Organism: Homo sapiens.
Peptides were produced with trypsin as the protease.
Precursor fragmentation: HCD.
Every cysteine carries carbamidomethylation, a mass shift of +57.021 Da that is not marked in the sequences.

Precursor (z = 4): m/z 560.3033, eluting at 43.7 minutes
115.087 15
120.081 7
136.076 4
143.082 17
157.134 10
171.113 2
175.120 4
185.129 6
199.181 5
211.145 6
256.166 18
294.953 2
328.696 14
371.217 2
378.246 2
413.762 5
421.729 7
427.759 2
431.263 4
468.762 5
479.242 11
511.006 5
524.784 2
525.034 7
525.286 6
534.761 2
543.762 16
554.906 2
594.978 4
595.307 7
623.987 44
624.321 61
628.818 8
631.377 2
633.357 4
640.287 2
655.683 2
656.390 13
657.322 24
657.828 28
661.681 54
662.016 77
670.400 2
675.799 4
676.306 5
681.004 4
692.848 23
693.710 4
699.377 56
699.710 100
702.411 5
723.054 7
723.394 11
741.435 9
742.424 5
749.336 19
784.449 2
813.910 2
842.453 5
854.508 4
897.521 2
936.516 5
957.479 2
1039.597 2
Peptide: AALLSRELAGGLEDGEPQQKR
Confidence in the match: almost certain, 99%
Modifications: none
Formula: C94H160N30O33
Precursor error: +3.4 ppm
Cleavages seen: 16 of 20
Organism: Homo sapiens
Neutral mass: 2237.184 Da
Matched peaks: 115.087 -> a2, 143.082 -> b2, 157.134 -> internal AL-CO, 171.113 -> internal GL, 175.120 -> y1, 185.129 -> internal AL, 256.166 -> b3, 328.696 -> y5^2, 371.217 -> b7^2, 421.729 -> y7^2, 427.759 -> b8^2, 479.242 -> y8^2, 524.784 -> y19^4, 534.761 -> y9-H2O^2, 543.762 -> y9^2, 594.978 -> y16^3, 595.307 -> y16^3 isotope, 623.987 -> y17^3, 624.321 -> y17^3 isotope, 628.818 -> y11^2, 656.390 -> y5, 657.322 -> y12^2, 657.828 -> y12^2 isotope, 661.681 -> y18^3, 662.016 -> y18^3 isotope, 692.848 -> y13^2, 699.377 -> y19^3, 699.710 -> y19^3 isotope, 723.054 -> y20^3, 723.394 -> y20^3 isotope, 741.435 -> b7, 813.910 -> y15^2, 842.453 -> y7, 854.508 -> b8, 957.479 -> y8, 1039.597 -> b11